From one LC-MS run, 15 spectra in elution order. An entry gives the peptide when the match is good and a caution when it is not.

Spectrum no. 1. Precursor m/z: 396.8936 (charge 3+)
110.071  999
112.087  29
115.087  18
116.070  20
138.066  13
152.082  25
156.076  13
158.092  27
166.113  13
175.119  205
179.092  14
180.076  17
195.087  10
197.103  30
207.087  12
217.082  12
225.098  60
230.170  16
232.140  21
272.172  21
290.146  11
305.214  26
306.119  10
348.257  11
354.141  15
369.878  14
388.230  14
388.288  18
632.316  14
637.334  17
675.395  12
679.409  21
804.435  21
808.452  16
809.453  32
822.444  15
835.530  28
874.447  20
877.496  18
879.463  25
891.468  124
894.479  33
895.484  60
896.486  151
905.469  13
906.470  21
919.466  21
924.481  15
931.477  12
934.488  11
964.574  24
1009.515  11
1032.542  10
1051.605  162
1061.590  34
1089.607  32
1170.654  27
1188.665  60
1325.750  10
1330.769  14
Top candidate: HSELK(+304.21)DR (0.98)
Protein's organism: Rattus norvegicus | Stretches of unproven order: L4-K5
Peak annotations: 175.119 [y1] | 290.146 [y2] | 835.530 [y4] | 964.574 [y5] | 1051.605 [y6] | 225.098 [b2] | 354.141 [b3] | 158.092 [y1-NH3] | 207.087 [b2-H2O] | 197.103 [a2] | 1188.665 [prec] | 217.082 [internal SE] | 110.071 [H immonium] | 112.087 [R-NH3 immonium] | 305.214 [cleaved tag]

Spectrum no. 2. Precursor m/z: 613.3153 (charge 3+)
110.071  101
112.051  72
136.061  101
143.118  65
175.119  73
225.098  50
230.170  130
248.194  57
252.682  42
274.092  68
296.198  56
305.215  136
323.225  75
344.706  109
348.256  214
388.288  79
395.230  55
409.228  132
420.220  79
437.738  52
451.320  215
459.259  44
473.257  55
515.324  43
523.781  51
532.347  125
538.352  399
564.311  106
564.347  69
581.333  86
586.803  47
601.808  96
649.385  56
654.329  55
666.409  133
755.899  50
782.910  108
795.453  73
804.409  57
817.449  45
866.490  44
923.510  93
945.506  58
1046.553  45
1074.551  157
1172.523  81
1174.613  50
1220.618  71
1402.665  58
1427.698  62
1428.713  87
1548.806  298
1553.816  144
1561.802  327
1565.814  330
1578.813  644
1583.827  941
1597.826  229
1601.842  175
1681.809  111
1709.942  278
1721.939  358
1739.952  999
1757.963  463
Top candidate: (+304.21)-RASS(+79.97)EGAEQSK(+304.21) (0.70); else (+304.21)-RAS(+79.97)SEGAEQSK(+304.21) (0.25)
The peaks do not settle the modification site.
Peak annotations, taking the likeliest candidate: 451.320 [y1] | 538.352 [y2] | 666.409 [y3] | 795.453 [y4] | 866.490 [y5] | 923.510 [y6] | 532.347 [b2] | 1172.523 [b8] | 649.385 [y3-NH3] | 515.324 [b2-NH3] | 344.706 [b4-H3PO4++] | 817.449 [b5-H3PO4] | 409.228 [b5-H3PO4++] | 437.738 [b6-H3PO4++] | 945.506 [b7-H3PO4] | 473.257 [b7-H3PO4++] | 1074.551 [b8-H3PO4] | 601.808 [b9-H3PO4++] | 305.215 [cleaved tag]

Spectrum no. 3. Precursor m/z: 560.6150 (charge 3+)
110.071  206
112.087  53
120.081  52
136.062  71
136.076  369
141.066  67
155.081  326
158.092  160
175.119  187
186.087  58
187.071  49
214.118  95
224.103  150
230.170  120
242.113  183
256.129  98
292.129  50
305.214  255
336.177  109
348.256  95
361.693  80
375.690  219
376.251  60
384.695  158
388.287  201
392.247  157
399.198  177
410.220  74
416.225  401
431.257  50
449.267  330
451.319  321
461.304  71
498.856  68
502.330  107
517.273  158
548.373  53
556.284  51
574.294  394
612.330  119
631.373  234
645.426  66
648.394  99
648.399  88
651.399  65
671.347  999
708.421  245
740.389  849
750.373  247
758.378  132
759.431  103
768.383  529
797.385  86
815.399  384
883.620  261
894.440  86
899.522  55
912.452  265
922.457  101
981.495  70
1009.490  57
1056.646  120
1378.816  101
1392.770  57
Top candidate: (+304.21)-SGYS(-18.01)SPGSPGTPGSR (0.45); else (+304.21)-SGYSS(-18.01)PGSPGTPGSR (0.45)
The peaks do not settle the modification site.
Peak annotations, taking the likeliest candidate: 175.119 [y1] | 416.225 [y4] | 517.273 [y5] | 574.294 [y6] | 671.347 [y7] | 336.177 [y7++] | 758.378 [y8] | 815.399 [y9] | 912.452 [y10] | 392.247 [b1] | 449.267 [b2] | 612.330 [b3] | 768.383 [b5] | 922.457 [b7] | 1009.490 [b8] | 158.092 [y1-NH3] | 399.198 [y4-NH3] | 556.284 [y6-H2O] | 797.385 [y9-H2O] | 894.440 [y10-H2O] | 431.257 [b2-H2O] | 750.373 [b5-H2O] | 740.389 [a5] | 981.495 [a8] | 155.081 [internal PG] | 224.103 [internal SPG-H2O] | 242.113 [internal SPG] | 256.129 [internal PGT] | 112.087 [R-NH3 immonium] | 136.076 [Y immonium] | 305.214 [cleaved tag]

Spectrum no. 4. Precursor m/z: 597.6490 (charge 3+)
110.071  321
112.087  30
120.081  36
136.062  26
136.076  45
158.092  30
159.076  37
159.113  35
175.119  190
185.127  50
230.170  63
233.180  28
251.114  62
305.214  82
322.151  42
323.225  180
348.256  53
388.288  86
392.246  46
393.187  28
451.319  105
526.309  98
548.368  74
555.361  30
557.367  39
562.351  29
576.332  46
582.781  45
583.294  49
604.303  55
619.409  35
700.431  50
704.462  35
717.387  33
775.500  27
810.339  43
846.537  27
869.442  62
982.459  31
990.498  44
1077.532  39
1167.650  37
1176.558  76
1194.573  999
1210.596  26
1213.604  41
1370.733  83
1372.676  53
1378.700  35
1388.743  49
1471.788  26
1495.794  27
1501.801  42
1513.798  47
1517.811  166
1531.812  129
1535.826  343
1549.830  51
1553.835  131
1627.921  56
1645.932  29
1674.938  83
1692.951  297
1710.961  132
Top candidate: (+304.21)-SPSHSSWLATEAGR isolated at M+1 (0.80)
Peak annotations: 175.119 [y1] | 604.303 [y6] | 717.387 [y7] | 990.498 [y9] | 1077.532 [y10] | 392.246 [b1] | 576.332 [b3] | 158.092 [y1-NH3] | 869.442 [b6-H2O] | 110.071 [H immonium] | 112.087 [R-NH3 immonium] | 305.214 [cleaved tag]

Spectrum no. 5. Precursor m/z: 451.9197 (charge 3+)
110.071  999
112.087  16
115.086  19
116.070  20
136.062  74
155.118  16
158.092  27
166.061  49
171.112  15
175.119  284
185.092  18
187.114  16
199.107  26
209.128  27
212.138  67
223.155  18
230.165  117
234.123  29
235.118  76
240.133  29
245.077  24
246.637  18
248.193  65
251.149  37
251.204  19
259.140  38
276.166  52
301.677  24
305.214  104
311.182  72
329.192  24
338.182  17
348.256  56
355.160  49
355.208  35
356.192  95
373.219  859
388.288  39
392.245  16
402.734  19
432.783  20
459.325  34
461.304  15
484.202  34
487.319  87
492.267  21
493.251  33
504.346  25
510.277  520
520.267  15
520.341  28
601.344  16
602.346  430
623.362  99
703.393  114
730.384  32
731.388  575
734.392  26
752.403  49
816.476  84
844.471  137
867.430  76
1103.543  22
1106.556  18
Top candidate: (+304.21)-S(-18.01)LDEIHPTR (0.60); else (+304.21)-SLD(-18.01)EIHPTR (0.05)
The peaks do not settle the modification site.
Peak annotations, taking the likeliest candidate: 175.119 [y1] | 276.166 [y2] | 373.219 [y3] | 187.114 [y3++] | 510.277 [y4] | 623.362 [y5] | 752.403 [y6] | 867.430 [y7] | 487.319 [b2] | 602.346 [b3] | 731.388 [b4] | 844.471 [b5] | 158.092 [y1-NH3] | 259.140 [y2-NH3] | 355.208 [y3-H2O] | 356.192 [y3-NH3] | 492.267 [y4-H2O] | 493.251 [y4-NH3] | 246.637 [y4-H2O++] | 734.392 [y6-H2O] | 459.325 [a2] | 703.393 [a4] | 816.476 [a5] | 171.112 [internal PT-CO] | 199.107 [internal PT] | 223.155 [internal IH-CO] | 235.118 [internal HP] | 245.077 [internal DE] | 251.149 [internal IH] | 110.071 [H immonium] | 112.087 [R-NH3 immonium] | 305.214 [cleaved tag]

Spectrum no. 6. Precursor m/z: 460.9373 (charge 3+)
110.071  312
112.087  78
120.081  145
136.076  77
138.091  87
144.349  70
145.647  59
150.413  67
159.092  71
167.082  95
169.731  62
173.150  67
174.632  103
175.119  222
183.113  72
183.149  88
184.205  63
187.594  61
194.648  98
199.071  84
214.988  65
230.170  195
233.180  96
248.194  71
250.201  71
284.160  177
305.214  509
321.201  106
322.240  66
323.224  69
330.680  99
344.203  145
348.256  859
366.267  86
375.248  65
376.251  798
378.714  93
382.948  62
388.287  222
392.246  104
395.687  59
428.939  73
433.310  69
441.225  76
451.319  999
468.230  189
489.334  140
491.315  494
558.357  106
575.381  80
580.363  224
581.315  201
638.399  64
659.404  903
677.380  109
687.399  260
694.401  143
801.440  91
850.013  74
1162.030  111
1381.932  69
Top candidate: (+304.21)-ALS(-18.01)ENEK(+304.21) (0.75); else (+304.21)-ALSE(-18.01)NEK(+304.21) (0.15)
The peaks do not settle the modification site.
Protein's organism: Rattus norvegicus
Peak annotations, taking the likeliest candidate: 451.319 [y1] | 580.363 [y2] | 694.401 [y3] | 376.251 [b1] | 489.334 [b2] | 558.357 [b3] | 687.399 [b4] | 801.440 [b5] | 433.310 [y1-H2O] | 677.380 [y3-NH3] | 348.256 [a1] | 659.404 [a4] | 305.214 [cleaved tag]

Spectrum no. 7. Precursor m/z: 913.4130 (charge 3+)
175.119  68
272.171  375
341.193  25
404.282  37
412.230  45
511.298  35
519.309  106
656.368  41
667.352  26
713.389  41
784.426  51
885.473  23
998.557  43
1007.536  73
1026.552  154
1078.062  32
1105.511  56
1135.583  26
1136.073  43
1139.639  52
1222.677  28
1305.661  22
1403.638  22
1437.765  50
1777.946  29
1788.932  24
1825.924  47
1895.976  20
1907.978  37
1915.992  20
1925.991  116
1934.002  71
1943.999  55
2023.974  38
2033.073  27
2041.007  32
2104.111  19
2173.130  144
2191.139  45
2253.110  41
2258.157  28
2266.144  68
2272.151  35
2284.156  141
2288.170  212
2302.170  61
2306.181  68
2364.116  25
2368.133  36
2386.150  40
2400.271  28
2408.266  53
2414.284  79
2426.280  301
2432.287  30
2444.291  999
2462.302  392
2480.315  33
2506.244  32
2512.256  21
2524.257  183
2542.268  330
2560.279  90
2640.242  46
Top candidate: (+304.21)-VDHGAEIITQS(+79.97)PSRS(+79.97)SVAS(+79.97)PR (0.35); else (+304.21)-VDHGAEIITQS(+79.97)PSRSS(+79.97)VAS(+79.97)PR (0.35); else (+304.21)-VDHGAEIITQS(+79.97)PS(+79.97)RSSVAS(+79.97)PR (0.20)
The peaks do not settle the modification site.
Protein's organism: Rattus norvegicus
Peak annotations, taking the likeliest candidate: 175.119 [y1] | 272.171 [y2] | 404.282 [b1] | 519.309 [b2] | 656.368 [b3] | 713.389 [b4] | 784.426 [b5] | 1026.552 [b7] | 1139.639 [b8] | 341.193 [y3-H3PO4] | 412.230 [y4-H3PO4] | 511.298 [y5-H3PO4] | 1105.511 [y10-H3PO4] | 1222.677 [b9-H2O] | 1437.765 [b11-H3PO4] | 1777.946 [b14-H3PO4] | 998.557 [a7]

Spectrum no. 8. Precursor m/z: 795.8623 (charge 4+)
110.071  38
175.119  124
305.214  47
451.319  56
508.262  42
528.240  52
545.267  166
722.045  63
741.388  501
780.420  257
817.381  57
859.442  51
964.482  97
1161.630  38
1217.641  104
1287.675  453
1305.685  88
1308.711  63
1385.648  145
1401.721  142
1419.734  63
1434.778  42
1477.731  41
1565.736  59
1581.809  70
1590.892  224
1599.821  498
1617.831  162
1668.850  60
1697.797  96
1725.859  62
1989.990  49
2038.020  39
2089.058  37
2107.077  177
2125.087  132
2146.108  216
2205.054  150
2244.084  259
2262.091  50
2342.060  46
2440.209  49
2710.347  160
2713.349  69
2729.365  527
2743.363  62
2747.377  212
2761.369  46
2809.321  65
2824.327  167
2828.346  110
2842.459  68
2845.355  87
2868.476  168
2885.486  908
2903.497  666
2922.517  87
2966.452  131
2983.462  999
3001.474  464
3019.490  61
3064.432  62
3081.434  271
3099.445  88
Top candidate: (+304.21)-TGTFS(+79.97)PQRGS(+79.97)PTPSPRPGS(+79.97)PVPGSER (0.55); else (+304.21)-T(+79.97)GTFSPQRGS(+79.97)PTPSPRPGS(+79.97)PVPGSER (0.10); else (+304.21)-TGT(+79.97)FSPQRGS(+79.97)PTPSPRPGS(+79.97)PVPGSER (0.05)
The peaks do not settle the modification site.
Peak annotations, taking the likeliest candidate: 175.119 [y1] | 545.267 [y5] | 741.388 [y7] | 1697.797 [y16] | 528.240 [y5-NH3] | 964.482 [y10-H3PO4] | 1217.641 [y12-H3PO4] | 1401.721 [y14-H3PO4] | 1599.821 [y16-H3PO4] | 2205.054 [y21-H3PO4] | 780.420 [b5-H3PO4] | 1161.630 [b8-H3PO4] | 1385.648 [b10-H3PO4] | 2342.060 [b19-H3PO4] | 305.214 [cleaved tag]

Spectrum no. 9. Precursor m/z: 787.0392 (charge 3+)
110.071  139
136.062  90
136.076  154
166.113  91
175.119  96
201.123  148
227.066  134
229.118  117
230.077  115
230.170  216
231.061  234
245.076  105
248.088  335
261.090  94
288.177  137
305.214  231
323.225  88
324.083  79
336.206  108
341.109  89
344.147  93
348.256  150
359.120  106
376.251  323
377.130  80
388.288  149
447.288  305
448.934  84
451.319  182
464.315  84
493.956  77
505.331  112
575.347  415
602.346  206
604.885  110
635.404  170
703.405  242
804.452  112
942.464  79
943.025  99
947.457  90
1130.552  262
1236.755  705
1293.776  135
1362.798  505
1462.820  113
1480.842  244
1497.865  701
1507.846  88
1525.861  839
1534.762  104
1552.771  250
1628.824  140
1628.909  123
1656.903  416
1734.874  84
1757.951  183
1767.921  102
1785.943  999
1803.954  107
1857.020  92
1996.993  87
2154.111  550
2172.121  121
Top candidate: (+304.21)-AAQQTK(+304.21)GS(+79.97)YMEVEDN (0.99)
Protein's organism: Rattus norvegicus | Stretches of unproven order: S8-E11, D14-N15
Peak annotations: 248.088 [y2] | 377.130 [y3] | 376.251 [b1] | 447.288 [b2] | 575.347 [b3] | 703.405 [b4] | 804.452 [b5] | 1236.755 [b6] | 1293.776 [b7] | 942.464 [b11++] | 230.077 [y2-H2O] | 231.061 [y2-NH3] | 359.120 [y3-H2O] | 1362.798 [b8-H3PO4] | 1525.861 [b9-H3PO4] | 1656.903 [b10-H3PO4] | 1785.943 [b11-H3PO4] | 348.256 [a1] | 201.123 [internal EV-CO] | 227.066 [internal ED-H2O] | 229.118 [internal EV] | 245.076 [internal ED] | 261.090 [internal ME] | 344.147 [internal VED] | 136.076 [Y immonium] | 305.214 [cleaved tag]

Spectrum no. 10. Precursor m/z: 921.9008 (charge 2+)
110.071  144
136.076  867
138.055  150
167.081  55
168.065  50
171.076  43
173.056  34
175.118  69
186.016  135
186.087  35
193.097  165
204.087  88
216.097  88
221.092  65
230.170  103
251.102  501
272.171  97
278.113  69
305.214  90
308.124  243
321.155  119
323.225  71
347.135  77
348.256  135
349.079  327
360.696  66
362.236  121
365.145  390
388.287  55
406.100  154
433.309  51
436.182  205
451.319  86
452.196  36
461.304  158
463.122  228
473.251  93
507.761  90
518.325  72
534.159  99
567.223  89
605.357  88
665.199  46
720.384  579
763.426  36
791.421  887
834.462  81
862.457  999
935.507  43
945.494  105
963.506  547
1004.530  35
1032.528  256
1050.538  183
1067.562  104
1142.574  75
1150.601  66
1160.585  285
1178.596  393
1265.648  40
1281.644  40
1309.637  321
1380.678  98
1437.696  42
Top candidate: (+304.21)-GVGSN(+0.98)AATSQMAGGYS(+79.97) (0.90)
Protein's organism: Rattus norvegicus | Stretches of unproven order: none
Peak annotations: 186.016 [y1] | 349.079 [y2] | 406.100 [y3] | 463.122 [y4] | 534.159 [y5] | 665.199 [y6] | 362.236 [b1] | 461.304 [b2] | 518.325 [b3] | 605.357 [b4] | 720.384 [b5] | 791.421 [b6] | 862.457 [b7] | 963.506 [b8] | 1050.538 [b9] | 1178.596 [b10] | 1309.637 [b11] | 1380.678 [b12] | 1437.696 [b13] | 251.102 [y2-H3PO4] | 308.124 [y3-H3PO4] | 365.145 [y4-H3PO4] | 436.182 [y5-H3PO4] | 567.223 [y6-H3PO4] | 945.494 [b8-H2O] | 1032.528 [b9-H2O] | 1160.585 [b10-H2O] | 433.309 [a2] | 763.426 [a6] | 834.462 [a7] | 935.507 [a8] | 1150.601 [a10] | 1281.644 [a11] | 186.087 [internal AGG] | 193.097 [internal GY-CO] | 216.097 [internal SQ] | 221.092 [internal GY] | 278.113 [internal GGY] | 347.135 [internal SQM] | 136.076 [Y immonium] | 305.214 [cleaved tag]

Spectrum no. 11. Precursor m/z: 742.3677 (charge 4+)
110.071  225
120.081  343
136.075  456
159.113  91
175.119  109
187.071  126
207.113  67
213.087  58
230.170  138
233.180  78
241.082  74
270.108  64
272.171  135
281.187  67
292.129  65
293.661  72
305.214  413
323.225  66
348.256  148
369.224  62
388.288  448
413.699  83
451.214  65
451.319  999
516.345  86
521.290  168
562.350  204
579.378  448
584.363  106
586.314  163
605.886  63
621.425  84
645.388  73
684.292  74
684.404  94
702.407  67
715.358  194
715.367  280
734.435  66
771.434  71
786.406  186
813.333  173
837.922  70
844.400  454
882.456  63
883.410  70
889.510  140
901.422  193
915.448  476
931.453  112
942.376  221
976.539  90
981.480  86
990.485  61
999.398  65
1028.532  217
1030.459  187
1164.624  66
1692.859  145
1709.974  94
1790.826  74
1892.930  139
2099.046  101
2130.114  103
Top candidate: (+304.21)-PS(+79.97)DEEGEETK(+304.21)AESFYQK(+304.21) (0.99)
Stretches of unproven order: P1-D3, T9-K10, A11-E12, F14-Y15
Peak annotations: 451.319 [y1] | 579.378 [y2] | 889.510 [y4] | 976.539 [y5] | 1709.974 [y9] | 684.292 [b3] | 813.333 [b4] | 942.376 [b5] | 999.398 [b6] | 1790.826 [b10] | 562.350 [y2-NH3] | 586.314 [b3-H3PO4] | 715.358 [b4-H3PO4] | 844.400 [b5-H3PO4] | 901.422 [b6-H3PO4] | 1030.459 [b7-H3PO4] | 1692.859 [b10-H3PO4] | 882.456 [b11-H3PO4++] | 1892.930 [b12-H3PO4] | 990.485 [b13-H3PO4++] | 187.071 [internal EG] | 292.129 [internal YQ] | 734.435 [internal ETK(+304.21)A] | 120.081 [F immonium] | 136.075 [Y immonium] | 305.214 [cleaved tag]

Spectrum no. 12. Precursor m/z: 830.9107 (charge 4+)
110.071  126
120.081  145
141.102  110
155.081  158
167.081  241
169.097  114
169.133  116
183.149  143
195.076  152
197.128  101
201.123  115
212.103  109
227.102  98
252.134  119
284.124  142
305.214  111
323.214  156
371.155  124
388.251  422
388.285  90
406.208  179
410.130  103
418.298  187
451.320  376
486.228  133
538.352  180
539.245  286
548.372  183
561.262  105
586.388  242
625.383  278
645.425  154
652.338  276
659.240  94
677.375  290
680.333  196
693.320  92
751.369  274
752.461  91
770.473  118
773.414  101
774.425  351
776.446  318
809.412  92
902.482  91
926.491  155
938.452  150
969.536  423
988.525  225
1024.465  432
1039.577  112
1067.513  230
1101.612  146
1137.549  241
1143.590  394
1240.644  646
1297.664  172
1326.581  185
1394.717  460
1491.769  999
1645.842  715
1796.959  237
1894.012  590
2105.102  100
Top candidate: (+304.21)-T(+79.97)PPAASDIPADSPAPGPPGPPGSAGPPGPPGPR (0.90)
Stretches of unproven order: A5-D7, P9-A14, P15-G16, P21-S23, A24-G25, P27-R33
Peak annotations: 677.375 [y7] | 774.425 [y8] | 902.482 [y10] | 1143.590 [y13] | 1240.644 [y14] | 1297.664 [y15] | 1394.717 [y16] | 1491.769 [y17] | 1645.842 [y19] | 486.228 [b1] | 680.333 [b3] | 751.369 [b4] | 1024.465 [b7] | 1137.549 [b8] | 926.491 [b7-H3PO4] | 1039.577 [b8-H3PO4] | 652.338 [a3] | 141.102 [internal PA-CO] | 155.081 [internal PG] | 169.097 [internal PA] | 252.134 [internal PGP] | 284.124 [internal PAD] | 371.155 [internal PADS] | 406.208 [internal PGPPG] | 539.245 [internal PPAASD] | 305.214 [cleaved tag]

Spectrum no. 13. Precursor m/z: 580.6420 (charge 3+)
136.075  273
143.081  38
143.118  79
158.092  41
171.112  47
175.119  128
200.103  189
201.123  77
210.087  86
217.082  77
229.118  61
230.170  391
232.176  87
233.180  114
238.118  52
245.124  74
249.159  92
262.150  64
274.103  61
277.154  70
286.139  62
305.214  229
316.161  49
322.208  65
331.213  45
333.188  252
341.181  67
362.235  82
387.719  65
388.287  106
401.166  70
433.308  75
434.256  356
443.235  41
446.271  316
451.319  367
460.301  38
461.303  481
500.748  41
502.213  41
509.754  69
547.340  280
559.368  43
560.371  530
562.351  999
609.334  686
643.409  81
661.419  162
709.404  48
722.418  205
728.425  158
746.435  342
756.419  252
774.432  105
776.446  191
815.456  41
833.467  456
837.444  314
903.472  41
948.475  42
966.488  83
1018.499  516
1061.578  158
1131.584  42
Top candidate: (+304.21)-ELGS(-18.01)TEDIYLASR (0.50); else (+304.21)-ELGST(-18.01)EDIYLASR (0.35)
The peaks do not settle the modification site.
Peak annotations, taking the likeliest candidate: 175.119 [y1] | 262.150 [y2] | 333.188 [y3] | 446.271 [y4] | 609.334 [y5] | 722.418 [y6] | 837.444 [y7] | 966.488 [y8] | 434.256 [b1] | 547.340 [b2] | 774.432 [b5] | 903.472 [b6] | 1018.499 [b7] | 1131.584 [b8] | 158.092 [y1-NH3] | 245.124 [y2-NH3] | 316.161 [y3-NH3] | 948.475 [y8-H2O] | 756.419 [b5-H2O] | 746.435 [a5] | 341.181 [internal LGS(-18.01)T] | 136.075 [Y immonium] | 305.214 [cleaved tag]

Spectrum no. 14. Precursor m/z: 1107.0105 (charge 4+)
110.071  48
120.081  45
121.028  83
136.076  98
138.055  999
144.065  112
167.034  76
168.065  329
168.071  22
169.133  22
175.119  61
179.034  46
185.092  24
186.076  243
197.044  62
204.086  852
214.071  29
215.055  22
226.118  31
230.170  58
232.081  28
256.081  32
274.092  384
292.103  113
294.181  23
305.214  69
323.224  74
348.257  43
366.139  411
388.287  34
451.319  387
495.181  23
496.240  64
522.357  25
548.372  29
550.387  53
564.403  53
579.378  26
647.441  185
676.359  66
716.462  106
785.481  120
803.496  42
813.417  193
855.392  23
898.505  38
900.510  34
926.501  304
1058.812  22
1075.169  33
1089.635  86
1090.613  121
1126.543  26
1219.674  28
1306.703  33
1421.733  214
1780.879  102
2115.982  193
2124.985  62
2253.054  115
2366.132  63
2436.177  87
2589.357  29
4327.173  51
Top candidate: (+304.21)-AQGDHLPPVSDPFDNNNQIAYVDQSDS(+79.97)VDSS(+79.97)PVK(+304.21) isolated at M+1 (0.35); else (+304.21)-AQGDHLPPVSDPFDNNNQIAYVDQS(+79.97)DSVDSS(+79.97)PVK(+304.21) isolated at M+1 (0.30); else (+304.21)-AQGDHLPPVSDPFDNNNQIAY(+79.97)VDQSDSVDSS(+79.97)PVK(+304.21) isolated at M+1 (0.10)
The peaks do not settle the modification site.
Peak annotations, taking the likeliest candidate: 451.319 [y1] | 550.387 [y2] | 647.441 [y3] | 676.359 [b4] | 813.417 [b5] | 926.501 [b6] | 1219.674 [b9] | 1306.703 [b10] | 1421.733 [b11] | 1780.879 [b14] | 716.462 [y4-H3PO4] | 803.496 [y5-H3PO4] | 348.257 [a1] | 898.505 [a6] | 294.181 [internal PPV] | 496.240 [internal PPVSD] | 110.071 [H immonium] | 120.081 [F immonium] | 136.076 [Y immonium] | 305.214 [cleaved tag]

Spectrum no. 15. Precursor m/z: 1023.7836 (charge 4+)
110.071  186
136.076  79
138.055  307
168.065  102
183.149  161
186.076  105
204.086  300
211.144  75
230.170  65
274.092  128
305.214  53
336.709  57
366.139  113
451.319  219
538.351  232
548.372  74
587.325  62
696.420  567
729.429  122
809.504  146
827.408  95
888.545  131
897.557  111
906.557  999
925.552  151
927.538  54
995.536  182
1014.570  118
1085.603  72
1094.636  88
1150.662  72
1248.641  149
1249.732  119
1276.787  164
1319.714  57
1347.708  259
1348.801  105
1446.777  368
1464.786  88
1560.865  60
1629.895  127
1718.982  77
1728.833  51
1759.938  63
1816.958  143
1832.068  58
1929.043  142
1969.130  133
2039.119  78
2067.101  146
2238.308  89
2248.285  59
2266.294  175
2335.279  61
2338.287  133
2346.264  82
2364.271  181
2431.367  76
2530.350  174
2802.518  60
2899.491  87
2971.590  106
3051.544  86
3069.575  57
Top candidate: (+304.21)-RAS(+79.97)AGPVPGAVVIAEGLHPSLPS(+79.97)PTGNSTPLGTSK(+304.21) isolated at M+1 (0.90)
Protein's organism: Rattus norvegicus | Stretches of unproven order: R1-G5, P6-A10, I13-E15, L17-H18, P19-L21, P22-N27, S28-T29, G32-T33
Peak annotations: 451.319 [y1] | 538.351 [y2] | 696.420 [y4] | 809.504 [y5] | 906.557 [y6] | 1094.636 [y8] | 827.408 [b5] | 1248.641 [b10] | 1347.708 [b11] | 1446.777 [b12] | 1759.938 [b15] | 1816.958 [b16] | 2067.101 [b18] | 2364.271 [b21] | 888.545 [y6-H2O] | 3051.544 [y28-NH3] | 336.709 [b4-H3PO4++] | 729.429 [b5-H3PO4] | 925.552 [b7-H3PO4] | 1150.662 [b10-H3PO4] | 1249.732 [b11-H3PO4] | 1348.801 [b12-H3PO4] | 1718.982 [b16-H3PO4] | 1832.068 [b17-H3PO4] | 1969.130 [b18-H3PO4] | 2266.294 [b21-H3PO4] | 2346.264 [b21-H2O] | 2530.350 [b23-H3PO4] | 2899.491 [b27-H3PO4] | 1319.714 [a11] | 2039.119 [a18] | 183.149 [internal LP-CO] | 211.144 [internal LP] | 110.071 [H immonium] | 305.214 [cleaved tag]

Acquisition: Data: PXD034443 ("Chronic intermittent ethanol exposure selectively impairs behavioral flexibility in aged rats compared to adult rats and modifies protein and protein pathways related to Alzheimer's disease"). Sample origin: Rattus norvegicus. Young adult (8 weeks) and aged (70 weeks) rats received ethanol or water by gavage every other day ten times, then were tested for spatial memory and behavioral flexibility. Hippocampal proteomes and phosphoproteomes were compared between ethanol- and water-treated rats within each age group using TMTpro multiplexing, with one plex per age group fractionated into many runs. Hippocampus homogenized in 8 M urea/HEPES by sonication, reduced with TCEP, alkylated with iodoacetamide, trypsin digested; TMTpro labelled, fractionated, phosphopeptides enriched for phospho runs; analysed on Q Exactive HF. Conditions of this sample: material: hippocampus; time: aged (70 weeks old at start); extract: phosphopeptide enrichment; tmt mix: ethanol gavage and water gavage rats; fraction: 4. The protein sample was treated with trypsin for digestion. Instrument: Q Exactive HF.